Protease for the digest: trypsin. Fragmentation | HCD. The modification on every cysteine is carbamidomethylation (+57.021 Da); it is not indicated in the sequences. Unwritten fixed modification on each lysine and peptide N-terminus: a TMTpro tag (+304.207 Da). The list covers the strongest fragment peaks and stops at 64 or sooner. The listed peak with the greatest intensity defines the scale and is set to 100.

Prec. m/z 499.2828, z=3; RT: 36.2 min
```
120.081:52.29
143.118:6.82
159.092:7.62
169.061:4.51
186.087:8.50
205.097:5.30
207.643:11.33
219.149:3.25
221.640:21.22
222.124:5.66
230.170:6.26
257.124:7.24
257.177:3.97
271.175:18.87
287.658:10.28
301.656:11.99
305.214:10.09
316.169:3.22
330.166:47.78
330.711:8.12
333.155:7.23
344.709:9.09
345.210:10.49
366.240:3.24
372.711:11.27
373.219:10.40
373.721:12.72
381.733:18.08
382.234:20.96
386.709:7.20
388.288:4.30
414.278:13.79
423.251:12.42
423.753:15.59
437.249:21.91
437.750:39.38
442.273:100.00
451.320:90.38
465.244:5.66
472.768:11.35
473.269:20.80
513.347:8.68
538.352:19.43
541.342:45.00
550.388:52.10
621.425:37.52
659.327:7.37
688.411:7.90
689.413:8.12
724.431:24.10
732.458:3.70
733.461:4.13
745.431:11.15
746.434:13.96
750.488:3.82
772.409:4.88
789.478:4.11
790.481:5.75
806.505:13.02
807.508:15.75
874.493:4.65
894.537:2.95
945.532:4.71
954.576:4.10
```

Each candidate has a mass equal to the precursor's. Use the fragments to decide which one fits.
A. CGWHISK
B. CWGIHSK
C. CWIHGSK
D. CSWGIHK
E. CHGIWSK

Choice E, CHGIWSK. The b and y ion matches total 3 for A, 3 for B, 3 for C, 2 for D and 10 for E.

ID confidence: 98%
Assigned peaks:
| m/z | ion |
|---|---|
| 159.09 | W immonium |
| 301.66 | b2(2+) |
| 305.21 | cleaved tag |
| 330.17 | b3(2+) |
| 386.71 | b4(2+) |
| 437.25 | a1 |
| 451.32 | y1 |
| 465.24 | b1 |
| 538.35 | y2 |
| 659.33 | b3 |
| 724.43 | y3 |
| 772.41 | b4 |
| 894.54 | y5 |